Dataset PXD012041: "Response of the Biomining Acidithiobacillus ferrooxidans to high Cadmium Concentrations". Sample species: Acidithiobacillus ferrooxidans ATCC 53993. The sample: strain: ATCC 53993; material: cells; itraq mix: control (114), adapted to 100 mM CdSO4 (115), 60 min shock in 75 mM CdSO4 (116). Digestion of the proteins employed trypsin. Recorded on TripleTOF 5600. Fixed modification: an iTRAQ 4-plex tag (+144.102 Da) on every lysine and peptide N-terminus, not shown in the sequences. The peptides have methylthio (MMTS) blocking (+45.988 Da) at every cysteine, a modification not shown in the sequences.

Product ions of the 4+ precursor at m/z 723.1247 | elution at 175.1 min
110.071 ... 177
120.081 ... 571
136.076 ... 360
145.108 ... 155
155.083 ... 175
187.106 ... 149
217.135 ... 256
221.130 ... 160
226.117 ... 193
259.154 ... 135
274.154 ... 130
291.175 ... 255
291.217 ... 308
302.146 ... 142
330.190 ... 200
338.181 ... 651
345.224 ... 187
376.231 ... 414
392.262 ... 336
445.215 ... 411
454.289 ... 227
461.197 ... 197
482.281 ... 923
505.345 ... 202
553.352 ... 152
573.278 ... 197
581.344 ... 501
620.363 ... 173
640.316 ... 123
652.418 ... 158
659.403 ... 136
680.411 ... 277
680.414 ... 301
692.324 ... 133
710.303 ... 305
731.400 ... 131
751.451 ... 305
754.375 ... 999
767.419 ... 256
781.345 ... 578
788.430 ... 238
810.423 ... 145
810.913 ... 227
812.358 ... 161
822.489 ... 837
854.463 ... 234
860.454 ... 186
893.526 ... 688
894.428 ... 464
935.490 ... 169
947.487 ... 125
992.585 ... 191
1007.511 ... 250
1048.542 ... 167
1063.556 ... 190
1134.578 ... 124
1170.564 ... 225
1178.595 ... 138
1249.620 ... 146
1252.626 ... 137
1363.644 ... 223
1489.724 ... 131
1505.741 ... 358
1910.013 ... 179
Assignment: NADQFGKETLDLVYLLAEQDYR (confidence 0.99)
Modifications: only the fixed ones
Formula: C124[13C]6H201N31[15N]2O41
Backbone bonds with an ion: 13 of 21
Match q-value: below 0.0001
Protein match: Uncharacterized protein (DN052_00195, A0A2W1K4G9)
Protein positions: 30-51
Protein's organism: Acidithiobacillus ferrooxidans
Peak assignments: {"b11²⁺": 754.38, "y2": 338.18, "y6": 781.35, "imm(F)": 120.08, "y7": 894.43, "b3": 445.22, "imm(Y)": 136.08, "y5": 710.30, "y8": 1007.51, "b12²⁺": 810.91, "y9": 1170.56, "b2": 330.19, "b4": 573.28, "b13²⁺": 860.45, "y16-NH3²⁺": 1048.54, "whole tag": 145.11, "b8": 1178.60, "y10-NH3": 1252.63, "b1": 259.15, "b11-H2O": 1489.72}